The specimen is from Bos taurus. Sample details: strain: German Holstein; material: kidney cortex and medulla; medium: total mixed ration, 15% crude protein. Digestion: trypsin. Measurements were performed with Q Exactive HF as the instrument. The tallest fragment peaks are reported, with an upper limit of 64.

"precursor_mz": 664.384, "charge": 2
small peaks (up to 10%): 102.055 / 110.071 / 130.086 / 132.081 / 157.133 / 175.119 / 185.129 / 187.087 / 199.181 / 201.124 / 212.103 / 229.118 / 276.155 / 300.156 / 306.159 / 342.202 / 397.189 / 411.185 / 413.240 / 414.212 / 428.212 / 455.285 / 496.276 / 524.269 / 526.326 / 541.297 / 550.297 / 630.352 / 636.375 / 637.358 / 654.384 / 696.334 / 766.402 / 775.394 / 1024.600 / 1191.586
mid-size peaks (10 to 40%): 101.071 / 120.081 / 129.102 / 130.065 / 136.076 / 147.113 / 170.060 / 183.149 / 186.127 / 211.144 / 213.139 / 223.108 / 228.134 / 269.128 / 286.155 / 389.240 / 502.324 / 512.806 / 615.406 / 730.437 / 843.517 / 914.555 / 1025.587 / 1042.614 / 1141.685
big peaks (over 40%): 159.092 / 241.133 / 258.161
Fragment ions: imm Q (101.071); imm E (102.055); y1-H2O (129.102); y1-NH3 (130.086); y1 (147.113); int(AL-CO) (157.133); imm W (159.092); int(AL) (185.129); int(LD-CO) (201.124); int(VQ) (228.134); int(LD) (229.118); a2 (258.161); y2 (276.155); b2 (286.155); int(ALD) (300.156); int(LDI) (342.202); y3 (389.240); b3-NH3 (397.189); int(ALDI) (413.240); b3 (414.212); int(QALD) (428.212); int(LDII) (455.285); y4 (502.324); y9-H2O++ (512.806); y5 (615.406); b6-NH3 (696.334); y6 (730.437); y7 (843.517); y8 (914.555); y9-H2O (1024.600); y9-NH3 (1025.587); y9 (1042.614); y10 (1141.685)
Match: WVQALDIILEK
How sure: 0.99
Also possible: none
PTMs: none
Molecular formula: C63H102N14O17
Bonds covered: 10 of 10
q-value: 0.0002
Organism: Bos taurus
Observed mass: 1326.753 Da
Specificity: one end was not made by the enzyme